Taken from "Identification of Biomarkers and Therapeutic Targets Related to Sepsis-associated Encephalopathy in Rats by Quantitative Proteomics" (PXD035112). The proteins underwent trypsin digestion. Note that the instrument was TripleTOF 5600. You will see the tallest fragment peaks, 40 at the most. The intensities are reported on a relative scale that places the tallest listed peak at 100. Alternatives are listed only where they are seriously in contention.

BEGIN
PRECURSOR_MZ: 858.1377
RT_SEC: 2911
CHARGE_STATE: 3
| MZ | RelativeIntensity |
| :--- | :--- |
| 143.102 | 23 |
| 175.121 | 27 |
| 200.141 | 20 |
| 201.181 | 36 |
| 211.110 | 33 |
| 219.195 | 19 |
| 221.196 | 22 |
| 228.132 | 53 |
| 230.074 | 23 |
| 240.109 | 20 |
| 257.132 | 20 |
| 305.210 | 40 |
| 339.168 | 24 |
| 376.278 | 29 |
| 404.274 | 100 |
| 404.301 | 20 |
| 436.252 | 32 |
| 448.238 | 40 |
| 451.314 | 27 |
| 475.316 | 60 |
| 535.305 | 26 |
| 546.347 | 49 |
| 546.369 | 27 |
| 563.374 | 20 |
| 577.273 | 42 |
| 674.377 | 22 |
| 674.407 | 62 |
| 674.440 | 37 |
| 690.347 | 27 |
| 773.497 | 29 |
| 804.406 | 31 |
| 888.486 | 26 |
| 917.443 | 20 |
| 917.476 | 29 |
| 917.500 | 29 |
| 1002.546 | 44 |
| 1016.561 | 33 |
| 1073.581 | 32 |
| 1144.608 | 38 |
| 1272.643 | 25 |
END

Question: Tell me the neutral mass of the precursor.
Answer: The expression (m/z − 1.00728) × 3 evaluates to 2571.391 Da.

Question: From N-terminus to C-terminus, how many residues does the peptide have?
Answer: A total of 21 residues.

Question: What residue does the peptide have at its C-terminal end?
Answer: It is arginine (R).

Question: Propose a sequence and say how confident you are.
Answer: (+304.21)-VAAQVDGGAQVQQVLNIEC(+57.02)LR (almost certain, 99%)

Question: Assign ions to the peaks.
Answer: {"y_1": 175.121, "y_3": 448.238, "y_4": 577.273, "y_5": 690.347, "y_6": 804.406, "y_7": 917.476, "y_8": 1016.561, "y_9": 1144.608, "y_10": 1272.643, "b_1": 404.274, "b_2": 475.316, "b_3": 546.347, "b_4": 674.407, "b_5": 773.497, "b_8": 1002.546, "b_9": 1073.581, "a_1": 376.278, "QV internal": 228.132, "DGG internal": 230.074, "whole tag": 305.210}

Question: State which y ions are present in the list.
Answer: y1, y3, y4, y5, y6, y7, y8, y9 and y10.